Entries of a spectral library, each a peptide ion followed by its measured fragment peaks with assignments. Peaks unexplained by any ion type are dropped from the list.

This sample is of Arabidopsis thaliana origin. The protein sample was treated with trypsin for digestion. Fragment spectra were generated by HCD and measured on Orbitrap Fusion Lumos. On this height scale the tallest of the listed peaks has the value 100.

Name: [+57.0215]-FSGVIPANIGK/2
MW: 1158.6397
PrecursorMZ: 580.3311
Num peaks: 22
120.08 37 imm(F)
129.10 21 y1-H2O
130.09 8 y1-NH3
147.11 16 y1
177.10 100 a1
204.14 8 y2
228.14 16 internal NI
264.14 10 a2
274.12 14 b2-H2O
283.14 19 internal PAN
292.13 14 b2
331.14 14 b3-H2O
349.15 14 b3
396.23 14 internal IPAN
420.23 9 a4
431.26 7 y4
448.22 11 b4
582.33 8 y6-NH3
599.35 78 y6
712.44 24 y7
868.53 23 y9
955.55 13 y10
Match probability: 85%